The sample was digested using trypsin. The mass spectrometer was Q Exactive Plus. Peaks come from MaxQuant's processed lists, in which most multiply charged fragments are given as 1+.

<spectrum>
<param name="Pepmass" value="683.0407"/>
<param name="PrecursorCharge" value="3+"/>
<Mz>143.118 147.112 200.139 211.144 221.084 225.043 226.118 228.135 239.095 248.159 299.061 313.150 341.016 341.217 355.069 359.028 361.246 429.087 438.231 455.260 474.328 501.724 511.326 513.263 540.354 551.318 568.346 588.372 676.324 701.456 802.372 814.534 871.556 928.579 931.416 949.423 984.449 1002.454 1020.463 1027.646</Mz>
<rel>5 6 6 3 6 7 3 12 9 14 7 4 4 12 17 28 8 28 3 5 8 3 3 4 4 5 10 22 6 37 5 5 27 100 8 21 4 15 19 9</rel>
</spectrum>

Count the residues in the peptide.
Its length is 21 residues.

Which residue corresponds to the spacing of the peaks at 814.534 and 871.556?
With a residue mass of 57.021, glycine (G) matches the gap of 57.022.

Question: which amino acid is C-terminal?
K, lysine.

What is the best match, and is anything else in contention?
GPASSLYGSEAVGGLINIITK
Assignment confidence: almost certain

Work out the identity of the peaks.
147.112 -> y1; 200.139 -> internal IN-CO; 226.118 -> b3; 228.135 -> internal IN; 248.159 -> y2; 313.150 -> b4; 341.217 -> internal LIN; 361.246 -> y3; 474.328 -> y4; 513.263 -> b6; 588.372 -> y5; 676.324 -> b7; 701.456 -> y6; 802.372 -> b9-H2O; 814.534 -> y7; 871.556 -> y8; 928.579 -> y9; 931.416 -> b10-H2O; 949.423 -> b10; 1002.454 -> b11-H2O; 1020.463 -> b11; 1027.646 -> y10

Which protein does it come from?
TonB-dependent receptor (BKM63_05710, A0A1J7CLE5), residues 210 to 230 (shared; other genes: 1).

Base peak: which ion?
Ion: y9. m/z: 928.579. Corresponds to the last 9 residues (GGLINIITK), charge 1+.

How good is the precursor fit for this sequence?
The theoretical m/z is 683.0405, which gives an error of +0.3 ppm.